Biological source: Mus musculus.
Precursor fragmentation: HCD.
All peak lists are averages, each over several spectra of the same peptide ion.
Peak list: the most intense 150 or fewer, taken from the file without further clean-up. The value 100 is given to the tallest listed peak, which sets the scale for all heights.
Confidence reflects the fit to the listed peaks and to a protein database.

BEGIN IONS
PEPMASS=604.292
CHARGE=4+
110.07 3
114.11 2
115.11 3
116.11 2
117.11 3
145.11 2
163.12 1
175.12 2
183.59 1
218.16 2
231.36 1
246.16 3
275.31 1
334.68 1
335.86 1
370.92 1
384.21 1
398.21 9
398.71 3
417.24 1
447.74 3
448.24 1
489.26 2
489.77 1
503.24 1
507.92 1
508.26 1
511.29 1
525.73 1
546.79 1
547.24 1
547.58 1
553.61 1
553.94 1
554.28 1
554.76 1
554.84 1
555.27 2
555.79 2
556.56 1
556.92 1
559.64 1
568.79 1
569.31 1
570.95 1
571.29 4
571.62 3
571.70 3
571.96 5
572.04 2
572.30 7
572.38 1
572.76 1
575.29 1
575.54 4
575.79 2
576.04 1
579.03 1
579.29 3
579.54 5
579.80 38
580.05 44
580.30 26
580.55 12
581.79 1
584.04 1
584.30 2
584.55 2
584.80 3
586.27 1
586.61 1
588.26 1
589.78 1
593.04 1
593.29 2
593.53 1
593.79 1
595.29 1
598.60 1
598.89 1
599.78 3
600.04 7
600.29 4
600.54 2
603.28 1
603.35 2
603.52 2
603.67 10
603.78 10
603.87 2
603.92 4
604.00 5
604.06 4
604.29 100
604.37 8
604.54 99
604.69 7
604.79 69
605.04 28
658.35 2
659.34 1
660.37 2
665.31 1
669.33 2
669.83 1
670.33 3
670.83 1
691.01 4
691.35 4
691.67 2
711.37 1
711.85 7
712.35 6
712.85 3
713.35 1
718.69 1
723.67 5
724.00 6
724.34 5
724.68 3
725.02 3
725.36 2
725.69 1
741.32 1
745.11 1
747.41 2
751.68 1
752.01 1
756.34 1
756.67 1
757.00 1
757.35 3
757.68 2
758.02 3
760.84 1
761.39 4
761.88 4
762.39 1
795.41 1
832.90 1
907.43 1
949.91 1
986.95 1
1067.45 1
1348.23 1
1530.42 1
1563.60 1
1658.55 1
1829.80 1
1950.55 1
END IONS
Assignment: [iTRAQ4plex]-TPVSEHVT[Phospho]K[iTRAQ4plex]C[Carbamidomethyl]C[Carbamidomethyl]SGSLVER [almost certain]
Mods: an iTRAQ 4-plex tag on the N-terminus, phosphorylation on T8, an iTRAQ 4-plex tag on K9, carbamidomethylation on C10 and carbamidomethylation on C11 | Chemical formula: C91[13C]6H165N28[15N]2O35PS2 | Explained intensity: 74% | Source protein: Albumin (Alb, P07724)
Peak assignments:
* 175.12 = y1
* 660.37 = y6
* 747.41 = y7
* 907.43 = y8
* 1067.45 = y9
* 670.33 = y10(2+)
* 760.84 = y11(2+)
* 586.27 = y13(3+)
* 986.95 = y15(2+)
* 723.67 = y17(3+)
* 246.16 = b1
* 658.35 = b5
* 795.41 = b6
* 398.21 = b6(2+)
* 447.74 = b7(2+)
* 503.24 = b10(3+)
* 949.91 = b14(2+)
* 525.73 = y9-17(2+)
* 711.85 = y11-98(2+)
* 761.39 = y12-98(2+)
* 511.29 = b4-18
* 489.26 = b8-98(2+)
* 218.16 = a1
* 579.80 = p-98(4+)
* 599.78 = p-18(4+)
* 600.04 = p-17(4+)
* 604.29 = p(4+)
* 110.07 = imm(H)
* 145.11 = intact tag
* 114.11 = reporter ion
* 115.11 = reporter ion
* 116.11 = reporter ion
* 117.11 = reporter ion
* 398.71 = b6(2+) M+1
* 448.24 = b7(2+) M+1
* 489.77 = b8-98(2+) M+1
* 580.05 = p-98(4+) M+1
* 580.30 = p-98(4+) M+2
* 580.55 = p-98(4+) M+3
* 586.61 = y13(3+) M+1
* 600.29 = p-17(4+) M+1
* 600.54 = p-17(4+) M+2
* 604.54 = p(4+) M+1
* 604.79 = p(4+) M+2
* 605.04 = p(4+) M+3
* 659.34 = b5 M+1
* 670.83 = y10(2+) M+1
* 712.35 = y11-98(2+) M+1
* 712.85 = y11-98(2+) M+2
* 713.35 = y11-98(2+) M+3
* 724.00 = y17(3+) M+1
* 724.34 = y17(3+) M+2
* 724.68 = y17(3+) M+3
* 761.88 = y12-98(2+) M+1
* 762.39 = y12-98(2+) M+2